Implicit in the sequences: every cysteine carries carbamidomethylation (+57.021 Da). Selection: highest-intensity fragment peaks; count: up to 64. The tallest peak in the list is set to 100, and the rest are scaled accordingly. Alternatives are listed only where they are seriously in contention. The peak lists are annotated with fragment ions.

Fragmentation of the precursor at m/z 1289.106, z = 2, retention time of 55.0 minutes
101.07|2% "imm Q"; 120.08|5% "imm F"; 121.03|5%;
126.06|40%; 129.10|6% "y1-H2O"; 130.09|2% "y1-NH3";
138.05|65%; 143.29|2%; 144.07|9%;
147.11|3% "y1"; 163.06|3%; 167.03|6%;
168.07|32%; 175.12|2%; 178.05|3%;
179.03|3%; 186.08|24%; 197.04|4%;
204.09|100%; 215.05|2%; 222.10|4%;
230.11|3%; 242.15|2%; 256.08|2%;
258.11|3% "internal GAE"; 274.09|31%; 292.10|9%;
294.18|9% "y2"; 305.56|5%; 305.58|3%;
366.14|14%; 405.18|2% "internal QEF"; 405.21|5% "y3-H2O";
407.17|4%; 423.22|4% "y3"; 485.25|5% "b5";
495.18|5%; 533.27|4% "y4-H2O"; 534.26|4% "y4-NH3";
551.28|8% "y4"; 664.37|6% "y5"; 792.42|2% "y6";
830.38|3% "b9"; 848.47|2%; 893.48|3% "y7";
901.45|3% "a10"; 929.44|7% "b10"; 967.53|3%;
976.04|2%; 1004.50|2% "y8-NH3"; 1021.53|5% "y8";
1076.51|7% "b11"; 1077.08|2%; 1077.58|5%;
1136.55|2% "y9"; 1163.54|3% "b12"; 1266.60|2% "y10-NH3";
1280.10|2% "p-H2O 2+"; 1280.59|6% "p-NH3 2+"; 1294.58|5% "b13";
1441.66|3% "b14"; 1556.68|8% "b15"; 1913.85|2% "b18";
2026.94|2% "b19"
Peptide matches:
1) RAGAEGSSNVFSMFDQTQIQEFK - 99%
Modifications: none
Formula: C111H169N31O38S
Calculated mass: 2576.1966 Da
Intensity explained: 26%
Bonds covered: 15 of 22
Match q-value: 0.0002
Source protein: Myosin regulatory light chain 11 (Myl11, P97457)
Taxon: Mus musculus
Measured neutral mass: 2576.197 Da
Residues whose order the peaks leave open: R1-E5, G6-N9

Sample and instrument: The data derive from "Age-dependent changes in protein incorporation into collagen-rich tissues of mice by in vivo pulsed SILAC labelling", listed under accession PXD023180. The sample originates from Mus musculus. The sample: treatment: pulsed SILAC heavy lysine diet. The digest was prepared with trypsin. Fragmentation by HCD.